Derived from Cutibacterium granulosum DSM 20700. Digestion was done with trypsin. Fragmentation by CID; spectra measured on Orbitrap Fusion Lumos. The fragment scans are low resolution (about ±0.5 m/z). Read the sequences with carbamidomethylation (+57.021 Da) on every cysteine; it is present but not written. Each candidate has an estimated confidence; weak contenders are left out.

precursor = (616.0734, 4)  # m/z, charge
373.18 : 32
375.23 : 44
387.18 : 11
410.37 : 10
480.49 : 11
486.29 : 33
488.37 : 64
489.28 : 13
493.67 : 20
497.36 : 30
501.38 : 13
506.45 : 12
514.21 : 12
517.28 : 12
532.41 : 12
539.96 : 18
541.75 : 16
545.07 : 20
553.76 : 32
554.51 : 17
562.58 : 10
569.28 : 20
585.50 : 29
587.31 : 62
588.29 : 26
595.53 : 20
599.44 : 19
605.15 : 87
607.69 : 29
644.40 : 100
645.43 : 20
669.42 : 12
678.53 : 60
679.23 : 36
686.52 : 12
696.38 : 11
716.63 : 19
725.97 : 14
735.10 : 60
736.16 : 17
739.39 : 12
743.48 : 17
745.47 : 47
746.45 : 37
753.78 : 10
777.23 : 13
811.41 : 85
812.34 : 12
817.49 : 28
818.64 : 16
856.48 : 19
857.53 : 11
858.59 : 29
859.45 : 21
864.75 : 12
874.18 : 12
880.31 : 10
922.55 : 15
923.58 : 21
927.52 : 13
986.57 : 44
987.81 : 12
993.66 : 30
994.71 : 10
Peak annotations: 375.23 (y3+), 488.37 (y4+), 817.49 (y7+), 678.53 (y13++), 735.10 (y14++), 922.55 (b9+), 993.66 (b10+), 553.76 (b11++), 725.97 (b15++ or y14-H2O++), 489.28 (y4+ iso1), 818.64 (y7+ iso1), 994.71 (b10+ iso1)
Best match: LGHDLSLGEALEGSAGHTVELTVR
Confidence: 90%
Not ruled out: none
Mods: none
Molecular formula: C105H173N31O37
Precursor error: +1.5 ppm
Explained intensity: 24%